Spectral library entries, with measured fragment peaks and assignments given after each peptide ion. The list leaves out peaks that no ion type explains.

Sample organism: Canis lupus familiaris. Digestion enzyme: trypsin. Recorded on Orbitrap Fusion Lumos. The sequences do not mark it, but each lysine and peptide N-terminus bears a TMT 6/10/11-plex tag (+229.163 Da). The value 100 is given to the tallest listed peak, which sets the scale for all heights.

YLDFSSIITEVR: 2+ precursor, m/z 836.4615
[120.081, 6.8] = Imm-F
[158.092, 12.7] = y1-NH3
[175.119, 49.4] = y1
[230.170, 100.0] = whole tag
[231.098, 8.4] = TE internal
[257.161, 16.6] = y2-NH3
[274.188, 78.0] = y2
[365.239, 34.0] = a1
[393.234, 52.9] = b1
[487.251, 7.9] = y4-NH3
[504.279, 9.3] = y4
[506.318, 22.2] = b2
[621.345, 90.6] = b3
[768.412, 14.5] = b4
[817.480, 8.3] = y7
[855.446, 18.8] = b5
[904.510, 11.2] = y8
[914.486, 6.2] = a6
[924.467, 20.0] = b6-H2O
[942.477, 36.8] = b6
[1037.552, 10.9] = b7-H2O
[1051.578, 40.6] = y9
[1055.562, 18.7] = b7
[1166.607, 15.3] = y10
[1279.689, 14.4] = y11
Certainty: very strong